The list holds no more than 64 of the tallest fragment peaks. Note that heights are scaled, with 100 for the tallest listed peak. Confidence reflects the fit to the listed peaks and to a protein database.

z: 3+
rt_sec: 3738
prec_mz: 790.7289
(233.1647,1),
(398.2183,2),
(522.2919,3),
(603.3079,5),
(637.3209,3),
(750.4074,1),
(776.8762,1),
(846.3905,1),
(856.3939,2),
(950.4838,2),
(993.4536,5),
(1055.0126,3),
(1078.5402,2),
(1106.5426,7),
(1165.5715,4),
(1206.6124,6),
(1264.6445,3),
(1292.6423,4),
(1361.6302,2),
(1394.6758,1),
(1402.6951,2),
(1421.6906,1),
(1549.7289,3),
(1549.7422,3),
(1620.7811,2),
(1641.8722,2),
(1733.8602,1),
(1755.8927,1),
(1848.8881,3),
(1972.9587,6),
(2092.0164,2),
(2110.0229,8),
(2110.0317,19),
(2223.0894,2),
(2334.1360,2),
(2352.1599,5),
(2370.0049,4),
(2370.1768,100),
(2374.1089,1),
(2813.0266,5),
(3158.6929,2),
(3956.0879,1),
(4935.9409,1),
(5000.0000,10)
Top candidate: FIHSENQHLVSQEALDFLDK
Assignment confidence: 50%
Next best: FLHSENQHLVSQEALDFLDK - 50%
These differ only by I and L, which have the same mass.
Neutral mass: 2369.165 Da
Assignments, taking the likeliest candidate:
- 233.1647: a2
- 398.2183: b3
- 522.2919: y4
- 603.3079: b10++
- 637.3209: y5
- 750.4074: y6
- 856.3939: b7
- 950.4838: y8
- 993.4536: b8
- 1078.5402: y9
- 1106.5426: b9
- 1165.5715: y10
- 1264.6445: y11
- 1292.6423: b11
- 1402.6951: b12-H2O
- 1549.7422: b13
- 1620.7811: b14
- 1733.8602: b15
- 1848.8881: b16
- 1972.9587: y17
- 2092.0164: b18-NH3
- 2110.0229: y18
- 2223.0894: y19
- 2370.1768: parent

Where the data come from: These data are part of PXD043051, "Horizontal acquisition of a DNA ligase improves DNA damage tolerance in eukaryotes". The sample is from Adineta vaga. Experimental condition: material: whole animal soluble protein extract. Proteins were cut into peptides with trypsin. Measurements were performed with timsTOF Pro as the instrument.